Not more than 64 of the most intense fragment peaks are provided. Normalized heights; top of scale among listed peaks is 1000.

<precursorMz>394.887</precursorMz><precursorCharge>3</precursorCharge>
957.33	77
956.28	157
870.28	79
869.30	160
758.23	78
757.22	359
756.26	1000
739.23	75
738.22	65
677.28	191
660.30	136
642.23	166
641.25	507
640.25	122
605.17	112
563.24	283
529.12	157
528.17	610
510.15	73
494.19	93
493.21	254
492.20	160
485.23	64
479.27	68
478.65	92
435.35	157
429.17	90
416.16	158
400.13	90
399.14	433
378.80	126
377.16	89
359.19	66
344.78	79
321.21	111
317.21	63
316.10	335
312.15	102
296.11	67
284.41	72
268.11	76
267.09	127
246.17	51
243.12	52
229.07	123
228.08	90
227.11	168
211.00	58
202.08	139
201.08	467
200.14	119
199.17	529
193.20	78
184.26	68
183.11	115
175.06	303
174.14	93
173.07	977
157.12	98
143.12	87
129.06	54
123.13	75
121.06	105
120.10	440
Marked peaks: y1 +R = 175.06, y2 +H = 312.15, y3 +S = 399.14, y4 +E = 528.17, y5 +I = 641.25, y5^2+ = 321.21, y6 +D = 756.26, y6^2+ = 378.80, y7 +L = 869.30, y7^2+ = 435.35, y8 +S = 956.28, y8^2+ = 478.65, b2 +IL = 227.11, y4-H2O = 510.15, y6-NH3 = 739.23, b3-H2O = 296.11, a2 = 199.17, y3 M+1 = 400.13, y4 M+1 = 529.12, y5 M+1 = 642.23, y6 M+1 = 757.22, y7 M+1 = 870.28, y8 M+1 = 957.33
Best match: ILSLDIESHR
Estimated confidence: almost certain
Elemental formula: C51H87N15O17
Measured neutral mass: 1181.639 Da
Termini: one end was not made by the enzyme
Order taken from the database: none

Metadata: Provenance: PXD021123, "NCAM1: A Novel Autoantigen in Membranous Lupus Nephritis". The biological material was derived from Homo sapiens. The sample: material: frozen kidney biopsy tissue; extract: IgG co-immunoprecipitation (protein G beads). Proteins were cut into peptides with trypsin. Fragment spectra were generated by HCD and measured on Orbitrap Fusion Lumos. Fragments were measured at unit resolution, so match them within 0.5 m/z.